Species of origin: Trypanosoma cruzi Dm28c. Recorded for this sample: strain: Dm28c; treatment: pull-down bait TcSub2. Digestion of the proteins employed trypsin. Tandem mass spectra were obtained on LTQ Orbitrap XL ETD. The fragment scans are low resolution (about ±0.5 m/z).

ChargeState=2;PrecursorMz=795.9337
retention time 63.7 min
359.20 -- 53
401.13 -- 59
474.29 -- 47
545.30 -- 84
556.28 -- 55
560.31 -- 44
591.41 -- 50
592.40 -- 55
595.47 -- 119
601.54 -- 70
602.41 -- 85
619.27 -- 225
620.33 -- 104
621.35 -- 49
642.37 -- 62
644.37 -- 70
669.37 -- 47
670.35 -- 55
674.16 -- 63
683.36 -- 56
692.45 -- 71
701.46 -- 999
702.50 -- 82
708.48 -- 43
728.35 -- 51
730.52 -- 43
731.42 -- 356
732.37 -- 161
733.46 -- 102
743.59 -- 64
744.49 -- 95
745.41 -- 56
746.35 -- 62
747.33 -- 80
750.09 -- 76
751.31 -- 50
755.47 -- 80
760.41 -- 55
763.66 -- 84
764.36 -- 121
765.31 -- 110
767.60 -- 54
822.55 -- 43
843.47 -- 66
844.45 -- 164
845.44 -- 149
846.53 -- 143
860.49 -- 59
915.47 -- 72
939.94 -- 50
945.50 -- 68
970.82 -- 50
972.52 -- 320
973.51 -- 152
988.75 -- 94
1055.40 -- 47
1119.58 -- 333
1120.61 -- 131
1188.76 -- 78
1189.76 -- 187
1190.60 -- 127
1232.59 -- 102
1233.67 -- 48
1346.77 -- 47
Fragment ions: y4+ at 474.29, y5+ at 545.30, y6+ at 644.37, y7+ at 731.42, y8+ at 844.45, y9+ at 915.47, y10+ at 972.52, y11+ at 1119.58, y11++ at 560.31, y13+ at 1346.77, b5+ at 619.27, b7+ at 747.33, b8+ at 860.49, b8-NH3+ at 843.47, a5+ at 591.41, b12+ or y12+ at 1232.59, b5+ isotope at 620.33, y7+ isotope at 732.37, y10+ isotope at 973.51, y11+ isotope at 1120.61
Candidates, best first:
- LMNIM(ox)GAISVADIVK (99%)
Modifications: oxidation on M5
Elemental formula: C69H123N17O21S2
Calculated mass: 1589.8521 Da
Precursor error: +0.5 ppm
Intensity explained: 39%
Bonds covered: 9 of 14
From protein: CCT-beta (TCDM_04540, V5BL37)
Position in protein: 25-39
Measured neutral mass: 1589.853 Da
Residues the ladder does not order: L1-M2, N3-I4, D12-K15